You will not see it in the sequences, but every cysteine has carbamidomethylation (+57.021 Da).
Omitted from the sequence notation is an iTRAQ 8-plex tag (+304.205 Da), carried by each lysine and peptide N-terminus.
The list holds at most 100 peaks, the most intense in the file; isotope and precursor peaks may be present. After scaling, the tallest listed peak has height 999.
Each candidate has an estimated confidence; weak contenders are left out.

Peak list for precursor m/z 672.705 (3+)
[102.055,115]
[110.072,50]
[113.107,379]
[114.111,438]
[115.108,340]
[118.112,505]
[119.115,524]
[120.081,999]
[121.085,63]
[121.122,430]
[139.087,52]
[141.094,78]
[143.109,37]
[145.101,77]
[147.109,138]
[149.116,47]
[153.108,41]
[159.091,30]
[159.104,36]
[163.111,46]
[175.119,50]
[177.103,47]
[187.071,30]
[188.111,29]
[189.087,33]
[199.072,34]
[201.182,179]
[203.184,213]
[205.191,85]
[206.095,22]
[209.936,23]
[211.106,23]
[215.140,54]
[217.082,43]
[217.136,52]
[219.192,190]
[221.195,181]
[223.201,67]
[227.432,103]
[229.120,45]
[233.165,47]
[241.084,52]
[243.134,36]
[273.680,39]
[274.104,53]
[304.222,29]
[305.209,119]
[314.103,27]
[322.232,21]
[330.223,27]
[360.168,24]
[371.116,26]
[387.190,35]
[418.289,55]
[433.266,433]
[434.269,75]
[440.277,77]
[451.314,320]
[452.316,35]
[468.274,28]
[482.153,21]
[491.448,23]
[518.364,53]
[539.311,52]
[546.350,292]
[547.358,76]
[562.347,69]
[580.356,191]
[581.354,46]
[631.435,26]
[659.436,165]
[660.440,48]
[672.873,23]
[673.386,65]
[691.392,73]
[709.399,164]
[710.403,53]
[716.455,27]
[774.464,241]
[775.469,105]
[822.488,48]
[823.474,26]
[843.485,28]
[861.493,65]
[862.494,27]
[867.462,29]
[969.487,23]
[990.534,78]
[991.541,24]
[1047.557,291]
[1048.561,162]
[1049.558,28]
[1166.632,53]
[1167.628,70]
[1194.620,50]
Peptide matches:
  QLLDSEGFLEEK (confidence 99%)
Elemental formula: C76[13C]14H146N20[15N]2O29; Share of listed intensity explained: 62%; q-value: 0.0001; Order not shown by the fragments: none
Fragment assignments: 451.31 (y1) | 580.36 (y2) | 709.40 (y3) | 822.49 (y4) | 433.27 (b1) | 546.35 (b2) | 659.44 (b3) | 774.46 (b4) | 861.49 (b5) | 990.53 (b6) | 1047.56 (b7) | 1194.62 (b8) | 562.35 (y2-H2O) | 691.39 (y3-H2O) | 843.49 (b5-H2O) | 518.36 (a2) | 631.44 (a3) | 1166.63 (a8) | 187.07 (internal-EG) | 189.09 (internal-SE-CO) | 217.08 (internal-SE) | 243.13 (internal-LE) | 102.06 (Imm-E) | 305.21 (tag ion) | 113.11 (reporter) | 114.11 (reporter) | 115.11 (reporter) | 118.11 (reporter) | 119.12 (reporter) | 121.12 (reporter) | 434.27 (b1 isotope) | 452.32 (y1 isotope) | 547.36 (b2 isotope) | 581.35 (y2 isotope) | 660.44 (b3 isotope) | 710.40 (y3 isotope) | 775.47 (b4 isotope) | 862.49 (b5 isotope) | 991.54 (b6 isotope) | 1048.56 (b7 isotope) | 1049.56 (b7 2nd isotope) | 1167.63 (a8 isotope)

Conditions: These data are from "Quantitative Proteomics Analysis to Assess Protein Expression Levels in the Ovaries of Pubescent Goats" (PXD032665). The material is from Capra hircus. The protease here was trypsin. Tandem mass spectra were obtained on Q Exactive HF.